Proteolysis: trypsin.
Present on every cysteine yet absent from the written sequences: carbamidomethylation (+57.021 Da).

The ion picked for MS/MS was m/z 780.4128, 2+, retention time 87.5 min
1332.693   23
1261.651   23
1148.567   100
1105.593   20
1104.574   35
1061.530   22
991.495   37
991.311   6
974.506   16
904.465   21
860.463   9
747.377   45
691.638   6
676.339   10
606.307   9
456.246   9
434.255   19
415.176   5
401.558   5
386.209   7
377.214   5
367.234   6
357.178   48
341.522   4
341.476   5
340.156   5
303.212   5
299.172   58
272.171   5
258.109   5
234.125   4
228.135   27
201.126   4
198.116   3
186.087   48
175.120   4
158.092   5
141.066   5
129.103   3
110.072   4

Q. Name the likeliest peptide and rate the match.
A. ANLISSNIANANTTR
Confidence: very high

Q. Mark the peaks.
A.
| m/z | ion |
|---|---|
| 158.09 | a2 |
| 175.12 | y1 |
| 186.09 | b2 |
| 201.13 | int. IS |
| 228.14 | int. NL |
| 299.17 | b3 |
| 377.21 | y3 |
| 676.34 | y6 |
| 747.38 | y7 |
| 860.46 | y8 |
| 974.51 | y9 |
| 1061.53 | y10 |
| 1148.57 | y11 |
| 1261.65 | y12 |

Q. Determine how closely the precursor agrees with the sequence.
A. Calculation gives m/z 780.4104, hence an error of +3.0 ppm.

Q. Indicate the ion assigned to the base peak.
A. The m/z 1148.567 peak is y11, meaning the last 11 residues (SSNIANANTTR), charge 1+.

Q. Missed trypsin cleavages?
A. The peptide contains none.

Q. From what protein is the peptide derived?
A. Flagellar basal-body rod protein FlgC (flgC, A0A1A9H2Y0, Helicobacter pylori), residues 20 to 34; the same sequence is also encoded elsewhere (other genes: 5).